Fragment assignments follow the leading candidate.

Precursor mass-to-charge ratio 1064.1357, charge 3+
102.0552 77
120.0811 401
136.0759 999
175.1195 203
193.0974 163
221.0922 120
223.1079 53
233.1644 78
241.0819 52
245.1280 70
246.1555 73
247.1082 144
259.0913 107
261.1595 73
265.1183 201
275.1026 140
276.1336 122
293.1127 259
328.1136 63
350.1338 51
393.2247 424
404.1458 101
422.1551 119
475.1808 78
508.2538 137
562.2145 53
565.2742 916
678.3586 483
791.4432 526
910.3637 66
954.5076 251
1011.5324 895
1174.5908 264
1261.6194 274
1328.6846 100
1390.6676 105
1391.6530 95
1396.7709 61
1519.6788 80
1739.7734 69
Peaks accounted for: 175.1195 (y1), 246.1555 (y2), 393.2247 (y3), 508.2538 (y4), 565.2742 (y5), 678.3586 (y6), 791.4432 (y7), 954.5076 (y8), 1011.5324 (y9), 1174.5908 (y10), 1261.6194 (y11), 1390.6676 (y12), 1739.7734 (y15), 293.1127 (b2), 422.1551 (b3), 275.1026 (b2-H2O), 404.1458 (b3-H2O), 475.1808 (b4-H2O), 562.2145 (b5-H2O), 910.3637 (b8-H2O), 102.0552 (a1), 265.1183 (a2), 193.0974 (internal-GY-CO), 221.0922 (internal-GY), 241.0819 (internal-EE-H2O), 259.0913 (internal-EE), 276.1336 (internal-FQ), 350.1338 (internal-GYE), 120.0811 (immonium F), 136.0759 (immonium Y)
Candidate: EYEASGQYTFQFGYEESYGYLIGDFAR
Chance of being right: 0.99
Matched intensity: 90%; Species: Bacillus subtilis; Precursor neutral mass: 3189.385 Da; Order taken from the database: E1-Y2, A4-F12, G13-E15

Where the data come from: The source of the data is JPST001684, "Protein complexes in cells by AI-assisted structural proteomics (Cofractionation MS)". The origin of the sample is Bacillus subtilis subsp. subtilis str. 168. enzyme=trypsin. The instrument used was Q Exactive.